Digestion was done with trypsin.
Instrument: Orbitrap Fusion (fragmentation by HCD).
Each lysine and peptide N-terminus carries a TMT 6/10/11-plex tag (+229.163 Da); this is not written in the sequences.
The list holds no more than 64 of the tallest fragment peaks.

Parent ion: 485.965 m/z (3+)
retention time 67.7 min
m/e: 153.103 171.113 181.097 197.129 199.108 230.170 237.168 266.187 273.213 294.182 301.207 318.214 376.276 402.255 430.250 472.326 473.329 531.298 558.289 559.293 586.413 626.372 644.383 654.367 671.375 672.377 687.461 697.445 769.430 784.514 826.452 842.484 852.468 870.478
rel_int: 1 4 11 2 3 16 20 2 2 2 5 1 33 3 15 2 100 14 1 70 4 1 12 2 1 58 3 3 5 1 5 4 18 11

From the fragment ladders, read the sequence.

The 3+ precursor at m/z 485.965 corresponds to a neutral mass of 1454.873 Da.

y series, reading in from the C-terminus, initial value water plus a proton (19.018):
y1 376.276: +357.258 = K(+229.16)
y2 473.329: +97.053 = P
y3 586.413: +113.084 = L/I
y4 687.461: +101.048 = T
y5 784.514: +97.053 = P
Interval from the last y ion to the full peptide (MH+): 671.37 = a stretch of undetermined residues

From the N-terminus, the b series, with one proton (1.007) as its origin:
b1 301.207: +300.200 = A with the terminal +229.16
b2 430.250: +129.043 = E
b3 559.293: +129.043 = E
b4 672.377: +113.084 = L/I
b5 769.430: +97.053 = P
b6 870.478: +101.048 = T
Mass difference, last b ion to MH+ minus H2O: 567.39 = a stretch of undetermined residues

The peptide comes out as AEELPTLPK, calculated mass 1454.875 Da. The mass differences alone cannot distinguish L from I.

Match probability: 99%
Fragment assignments: 473.329 y2+, 559.293 b3+, 672.377 b4+, 376.276 y1+, 237.168 y2++, 852.468 b6-H2O+, 230.170 whole tag, 430.250 b2+, 531.298 a3+, 644.383 a4+, 870.478 b6+, 181.097 internal PT-H2O, 301.207 b1+, 769.430 b5+, 586.413 y3+, 842.484 a6+, 171.113 internal PT-CO, 199.108 internal PT, 687.461 y4+, 402.255 a2+, 273.213 a1+, 654.367 b4-H2O+, 784.514 y5+